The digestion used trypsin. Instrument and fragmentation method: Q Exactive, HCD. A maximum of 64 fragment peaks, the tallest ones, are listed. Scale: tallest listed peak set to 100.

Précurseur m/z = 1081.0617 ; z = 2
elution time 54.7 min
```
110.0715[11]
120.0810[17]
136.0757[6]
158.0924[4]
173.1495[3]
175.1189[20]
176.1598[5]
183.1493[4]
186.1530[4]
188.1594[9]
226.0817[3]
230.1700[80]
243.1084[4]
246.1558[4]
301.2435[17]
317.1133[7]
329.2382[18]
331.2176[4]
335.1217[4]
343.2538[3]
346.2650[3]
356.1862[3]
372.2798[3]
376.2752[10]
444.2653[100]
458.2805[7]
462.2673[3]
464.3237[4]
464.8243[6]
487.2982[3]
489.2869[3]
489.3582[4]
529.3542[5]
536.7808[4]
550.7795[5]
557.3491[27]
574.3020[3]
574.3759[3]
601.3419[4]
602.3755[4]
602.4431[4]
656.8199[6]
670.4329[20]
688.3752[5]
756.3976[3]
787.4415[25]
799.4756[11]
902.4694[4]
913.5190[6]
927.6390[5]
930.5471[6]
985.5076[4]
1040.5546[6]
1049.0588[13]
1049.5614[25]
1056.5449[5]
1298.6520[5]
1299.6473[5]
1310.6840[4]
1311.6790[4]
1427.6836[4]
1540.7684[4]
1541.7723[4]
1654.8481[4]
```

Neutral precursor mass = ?
The value is 2160.109 Da, the product of (m/z − 1.00728) and 2.

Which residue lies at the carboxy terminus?
Arginine, written R.

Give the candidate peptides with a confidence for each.
(+229.16)-VDILENQAM(+15.99)DVSNQLAR, probability 0.99

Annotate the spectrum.
b2 444.2653 | whole tag 230.1700 | b3 557.3491 | precursor-CH4SO^2 isotope 1049.5614 | y7 787.4415 | b4 670.4329 | y1 175.1189 | b1 329.2382 | a1 301.2435 | precursor-CH4SO^2 1049.0588 | b5 799.4756 | b6 913.5190 | y10-CH4SO 1056.5449 | a3 529.3542 | y12-CH4SO isotope 1299.6473 | y12-CH4SO 1298.6520 | y6 688.3752 | y1-NH3 158.0924 | internal NQ 243.1084 | y14-CH4SO isotope 1541.7723 | y13-CH4SO 1427.6836 | y5 601.3419 | y9-CH4SO 985.5076 | b10-CH4SO isotope 1311.6790 | y2 246.1558 | y14-CH4SO 1540.7684 | y8 902.4694 | b10-CH4SO 1310.6840 | y4 487.2982

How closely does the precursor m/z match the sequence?
The error is +1.9 ppm relative to the theoretical m/z of 1081.0597.